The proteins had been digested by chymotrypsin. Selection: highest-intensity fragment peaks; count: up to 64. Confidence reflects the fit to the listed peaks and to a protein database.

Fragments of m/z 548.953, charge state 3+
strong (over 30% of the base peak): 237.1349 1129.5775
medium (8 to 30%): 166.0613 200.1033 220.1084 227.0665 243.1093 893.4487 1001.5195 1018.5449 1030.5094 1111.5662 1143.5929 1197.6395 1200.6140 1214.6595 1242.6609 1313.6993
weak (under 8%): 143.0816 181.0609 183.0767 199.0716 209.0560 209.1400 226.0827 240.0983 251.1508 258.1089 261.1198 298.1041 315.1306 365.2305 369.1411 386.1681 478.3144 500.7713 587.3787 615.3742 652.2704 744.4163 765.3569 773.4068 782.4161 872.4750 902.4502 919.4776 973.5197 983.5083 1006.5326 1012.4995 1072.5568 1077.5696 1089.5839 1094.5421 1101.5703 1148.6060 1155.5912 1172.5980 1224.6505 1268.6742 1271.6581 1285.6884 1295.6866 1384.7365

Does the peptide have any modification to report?
No.

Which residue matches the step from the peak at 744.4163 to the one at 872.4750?
The gap comes to 128.0587. The residue that fits is glutamine (Q), residue mass 128.0586.

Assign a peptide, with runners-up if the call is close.
VHKLHEQEQIAAQN
How sure: high

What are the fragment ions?
261.1198 = y2; 237.1349 = b2; 365.2305 = b3; 478.3144 = b4; 615.3742 = b5; 744.4163 = b6; 872.4750 = b7; 1001.5195 = b8; 1129.5775 = b9; 1242.6609 = b10; 1313.6993 = b11; 1384.7365 = b12; 243.1093 = y2-H2O; 315.1306 = y3-NH3; 386.1681 = y4-NH3; 983.5083 = b8-H2O; 1111.5662 = b9-H2O; 1224.6505 = b10-H2O; 1295.6866 = b11-H2O; 209.1400 = a2; 587.3787 = a5; 973.5197 = a8; 1214.6595 = a10; 143.0816 = int(AA); 200.1033 = int(AQ); 240.0983 = int(EQ-H2O); 251.1508 = int(LH); 258.1089 = int(EQ)

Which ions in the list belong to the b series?
b2, b3, b4, b5, b6, b7, b8, b9, b10, b11 and b12.